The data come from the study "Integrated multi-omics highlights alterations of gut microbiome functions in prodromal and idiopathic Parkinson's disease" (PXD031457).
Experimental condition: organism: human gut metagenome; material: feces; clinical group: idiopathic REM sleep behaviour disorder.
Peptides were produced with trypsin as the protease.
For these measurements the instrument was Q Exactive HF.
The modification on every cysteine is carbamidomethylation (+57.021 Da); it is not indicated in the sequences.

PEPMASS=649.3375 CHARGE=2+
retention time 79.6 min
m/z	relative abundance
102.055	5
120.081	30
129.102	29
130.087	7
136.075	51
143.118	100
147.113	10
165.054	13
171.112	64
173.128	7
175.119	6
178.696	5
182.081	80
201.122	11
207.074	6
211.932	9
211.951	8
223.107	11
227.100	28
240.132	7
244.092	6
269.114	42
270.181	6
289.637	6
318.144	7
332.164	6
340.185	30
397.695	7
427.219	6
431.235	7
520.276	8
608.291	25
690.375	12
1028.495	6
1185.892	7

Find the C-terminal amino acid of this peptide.
Residue: tyrosine (Y).

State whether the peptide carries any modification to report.
No, none to report.

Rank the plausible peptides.
AVVEKYPELSY, 99%

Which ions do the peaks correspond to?
ion	m/z
a2	143.12
y1	182.08
b2	171.11
Y immonium	136.08
y2	269.11
internal PEL	340.19
internal PE	227.10
y5	608.29
b6	690.38
internal LS	201.12
internal VEKY	520.28
internal LS-CO	173.13
internal PELS	427.22
y8	1028.50
b3	270.18
E immonium	102.06

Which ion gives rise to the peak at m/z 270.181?
The signal at m/z 270.181 is annotated b3: the first 3 residues (AVV), charge 1+.

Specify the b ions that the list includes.
b2, b3 and b6.

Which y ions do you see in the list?
y1, y2, y5 and y8.